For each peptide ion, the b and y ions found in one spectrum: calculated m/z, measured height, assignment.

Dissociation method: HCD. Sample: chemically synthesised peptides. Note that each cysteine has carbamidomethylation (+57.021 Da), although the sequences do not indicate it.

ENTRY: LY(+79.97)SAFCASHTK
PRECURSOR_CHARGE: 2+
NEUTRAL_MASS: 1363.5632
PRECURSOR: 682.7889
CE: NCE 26
Mass | Relative (%) | Annotation
147.113 | 7 | y1+
248.160 | 17 | y2+
357.121 | 97 | b2+
385.219 | 12 | y3+
444.153 | 34 | b3+
472.251 | 21 | y4+
504.732 | 8 | y9++
515.190 | 38 | b4+
543.289 | 28 | y5+
559.212 | 3 | b9++
609.736 | 6 | b10++
626.247 | 38 | y10++
662.259 | 15 | b5+
703.319 | 63 | y6+
822.289 | 6 | b6+
850.388 | 56 | y7+
893.326 | 4 | b7+
921.425 | 28 | y8+
980.358 | 2 | b8+
1008.457 | 100 | y9+
1117.417 | 7 | b9+
1218.465 | 4 | b10+
1251.486 | 10 | y10+

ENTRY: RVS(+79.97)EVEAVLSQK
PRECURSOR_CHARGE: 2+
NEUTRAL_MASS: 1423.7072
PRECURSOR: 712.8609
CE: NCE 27
Mass | Relative (%) | Annotation
147.113 | 46 | y1+
256.177 | 25 | b2+
275.171 | 32 | y2+
362.203 | 100 | y3+
423.175 | 7 | b3+
426.187 | 11 | b7++
475.287 | 60 | y4+
475.721 | 20 | b8++
532.263 | 13 | b9++
552.218 | 10 | b4+
574.356 | 13 | y5+
575.779 | 5 | b10++
645.393 | 28 | y6+
651.286 | 19 | b5+
774.436 | 19 | y7+
780.329 | 30 | b6+
851.366 | 44 | b7+
873.504 | 16 | y8+
950.434 | 90 | b8+
1002.547 | 30 | y9+
1063.518 | 58 | b9+
1150.550 | 10 | b10+
1169.545 | 11 | y10+
1278.609 | 19 | b11+

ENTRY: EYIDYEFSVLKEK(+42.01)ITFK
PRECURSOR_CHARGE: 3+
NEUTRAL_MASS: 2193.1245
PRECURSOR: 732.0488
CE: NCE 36
Mass | Relative (%) | Annotation
147.113 | 43 | y1+
293.113 | 100 | b2+
294.181 | 49 | y2+
395.229 | 64 | y3+
468.282 | 11 | y7++
508.313 | 18 | y4+
521.224 | 8 | b4+
524.824 | 13 | y8++
574.358 | 11 | y9++
617.874 | 22 | y10++
678.419 | 32 | y5+
691.408 | 26 | y11++
755.929 | 12 | y12++
807.461 | 48 | y6+
837.461 | 15 | y13++
894.975 | 21 | y14++
935.556 | 62 | y7+
951.517 | 4 | y15++
1048.640 | 62 | y8+
1147.708 | 20 | y9+
1234.741 | 32 | y10+
1381.809 | 16 | y11+
1510.852 | 2 | y12+

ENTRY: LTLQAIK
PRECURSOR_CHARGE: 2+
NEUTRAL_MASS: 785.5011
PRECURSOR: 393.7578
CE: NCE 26
Mass | Relative (%) | Annotation
147.113 | 10 | y1+
215.139 | 33 | b2+
260.197 | 6 | y2+
286.692 | 4 | y5++
331.234 | 12 | y3+
337.216 | 3 | y6++
459.293 | 16 | y4+
527.319 | 4 | b5+
572.377 | 100 | y5+
673.424 | 82 | y6+

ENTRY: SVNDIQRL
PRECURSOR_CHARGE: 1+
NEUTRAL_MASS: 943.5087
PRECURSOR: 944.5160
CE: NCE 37
Mass | Relative (%) | Annotation
132.102 | 6 | y1+
187.108 | 61 | b2+
288.203 | 10 | y2+
301.151 | 26 | b3+
416.178 | 100 | b4+
416.262 | 74 | y3+
529.262 | 12 | b5+
529.346 | 89 | y4+
644.373 | 6 | y5+
813.421 | 16 | b7+

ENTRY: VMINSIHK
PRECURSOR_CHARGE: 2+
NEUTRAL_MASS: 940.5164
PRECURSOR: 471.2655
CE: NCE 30
Mass | Relative (%) | Annotation
147.113 | 15 | y1+
231.116 | 47 | b2+
284.172 | 43 | y2+
344.200 | 3 | b3+
356.211 | 11 | y6++
397.256 | 4 | y3+
421.731 | 16 | y7++
484.288 | 16 | y4+
598.331 | 55 | y5+
711.415 | 100 | y6+
842.455 | 37 | y7+

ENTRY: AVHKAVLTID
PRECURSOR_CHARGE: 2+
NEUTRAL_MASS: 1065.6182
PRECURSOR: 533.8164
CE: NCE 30
Mass | Relative (%) | Annotation
134.045 | 15 | y1+
171.113 | 16 | b2+
247.129 | 82 | y2+
308.172 | 32 | b3+
348.177 | 11 | y3+
360.232 | 12 | b7++
410.756 | 71 | b8++
436.267 | 18 | b4+
448.764 | 42 | y8++
461.261 | 6 | y4+
467.298 | 37 | b9++
498.298 | 5 | y9++
507.304 | 19 | b5+
606.372 | 39 | b6+
719.456 | 48 | b7+
759.461 | 11 | y7+
820.504 | 100 | b8+
896.520 | 14 | y8+
933.588 | 3 | b9+

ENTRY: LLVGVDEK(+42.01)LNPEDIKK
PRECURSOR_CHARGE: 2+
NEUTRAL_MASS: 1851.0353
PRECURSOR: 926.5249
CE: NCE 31
Mass | Relative (%) | Annotation
147.113 | 16 | y1+
227.175 | 90 | b2+
275.208 | 23 | y2+
326.244 | 4 | b3+
383.265 | 26 | b4+
388.292 | 14 | y3+
482.334 | 12 | b5+
503.319 | 13 | y4+
685.862 | 12 | y11++
729.414 | 100 | y6+
763.907 | 25 | y13++
813.441 | 35 | y14++
843.457 | 57 | y7+
869.983 | 4 | y15++
896.509 | 11 | b8+
956.541 | 48 | y8+
1126.647 | 25 | y9+
1255.689 | 32 | y10+
1370.716 | 65 | y11+
1469.785 | 12 | y12+
1526.806 | 55 | y13+
1625.875 | 19 | y14+

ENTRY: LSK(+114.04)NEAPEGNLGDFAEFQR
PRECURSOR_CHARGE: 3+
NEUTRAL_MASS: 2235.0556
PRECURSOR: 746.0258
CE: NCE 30
Mass | Relative (%) | Annotation
175.119 | 16 | y1+
201.123 | 10 | b2+
303.178 | 5 | y2+
443.261 | 4 | b3+
450.246 | 20 | y3+
492.243 | 3 | b8++
541.767 | 2 | y9++
577.775 | 5 | b10++
579.289 | 25 | y4+
634.318 | 8 | b11++
650.326 | 40 | y5+
686.347 | 8 | b5+
740.347 | 24 | y13++
757.384 | 34 | b6+
775.865 | 3 | y14++
797.394 | 38 | y6+
912.421 | 25 | y7+
969.442 | 100 | y8+
983.479 | 5 | b8+
1040.501 | 3 | b9+
1082.526 | 12 | y9+
1154.544 | 7 | b10+
1253.591 | 7 | y11+
1479.686 | 3 | y13+

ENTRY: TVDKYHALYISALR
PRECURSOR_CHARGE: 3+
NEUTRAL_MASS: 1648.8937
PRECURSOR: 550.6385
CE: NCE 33
Mass | Relative (%) | Annotation
175.119 | 19 | y1+
201.123 | 43 | b2+
280.182 | 1 | y5++
288.203 | 4 | y2+
316.150 | 4 | b3+
359.240 | 11 | y3+
372.687 | 22 | b6++
408.206 | 28 | b7++
444.245 | 1 | b4+
446.272 | 81 | y4+
464.748 | 14 | b8++
522.303 | 26 | y9++
546.280 | 7 | b9++
559.356 | 70 | y5+
603.835 | 12 | y10++
607.309 | 3 | b5+
667.883 | 16 | y11++
722.420 | 100 | y6+
725.396 | 67 | y12++
744.367 | 8 | b6+
774.930 | 7 | y13++
815.405 | 12 | b7+
835.504 | 46 | y7+
906.541 | 40 | y8+
928.489 | 6 | b8+
1043.600 | 17 | y9+
1091.552 | 4 | b9+
1206.663 | 5 | y10+

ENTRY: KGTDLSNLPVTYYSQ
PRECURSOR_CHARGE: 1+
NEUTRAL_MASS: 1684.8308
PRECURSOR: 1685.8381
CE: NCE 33
Mass | Relative (%) | Annotation
147.076 | 2 | y1+
234.108 | 5 | y2+
287.171 | 2 | b3+
397.172 | 3 | y3+
402.198 | 10 | b4+
515.282 | 11 | b5+
560.235 | 4 | y4+
602.314 | 10 | b6+
661.283 | 4 | y5+
716.357 | 22 | b7+
829.441 | 100 | b8+
857.404 | 32 | y7+
926.494 | 7 | b9+
970.488 | 6 | y8+
1025.563 | 28 | b10+
1126.610 | 11 | b11+
1284.647 | 1 | y11+
1289.674 | 12 | b12+
1452.737 | 6 | b13+
1539.769 | 2 | b14+